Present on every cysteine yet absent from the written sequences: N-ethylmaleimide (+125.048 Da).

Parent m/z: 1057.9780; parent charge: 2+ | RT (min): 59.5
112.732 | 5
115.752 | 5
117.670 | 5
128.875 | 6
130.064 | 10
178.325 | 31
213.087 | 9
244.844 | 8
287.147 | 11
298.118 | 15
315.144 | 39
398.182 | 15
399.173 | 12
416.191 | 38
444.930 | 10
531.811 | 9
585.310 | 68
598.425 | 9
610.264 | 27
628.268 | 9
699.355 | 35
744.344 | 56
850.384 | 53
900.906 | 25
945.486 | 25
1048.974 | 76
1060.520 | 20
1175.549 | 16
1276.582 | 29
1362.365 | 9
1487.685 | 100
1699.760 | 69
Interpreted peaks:
213.087 → int PD
287.147 → a(2)
298.118 → b(2)-17
315.144 → b(2)
398.182 → b(3)-18
416.191 → b(3)
585.310 → y(5)
610.264 → b(5)-18
628.268 → b(5)
699.355 → y(6)
744.344 → y(13)^2
850.384 → y(15)^2
900.906 → y(16)^2
945.486 → y(8)
1048.974 → precursor-18^2
1060.520 → y(9)
1175.549 → y(10)
1276.582 → y(11)
1487.685 → y(13)
1699.760 → y(15)
Likeliest peptide: QWTPDPNTDDFVNPANQR
Estimated probability: 0.99
Error: -1.8 ppm
Backbone bonds with an ion: 9 of 17
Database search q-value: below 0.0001
Observed mass: 2113.941 Da
Cleavage: one end was not made by the enzyme

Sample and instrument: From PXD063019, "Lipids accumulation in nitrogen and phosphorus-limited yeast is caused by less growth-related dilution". The study's record names Yarrowia lipolytica and Rhodotorula toruloides. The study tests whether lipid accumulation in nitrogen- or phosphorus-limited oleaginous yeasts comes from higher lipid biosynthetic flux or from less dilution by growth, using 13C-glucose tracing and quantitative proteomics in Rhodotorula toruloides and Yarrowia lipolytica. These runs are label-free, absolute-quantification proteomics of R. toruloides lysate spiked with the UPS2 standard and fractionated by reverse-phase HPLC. Conditions of this sample: strain: IFO0880; material: cells; method: label-free data-dependent acquisition, Orbitrap Fusion Lumos. Cleavage enzyme: trypsin. How were the ions fragmented? By HCD.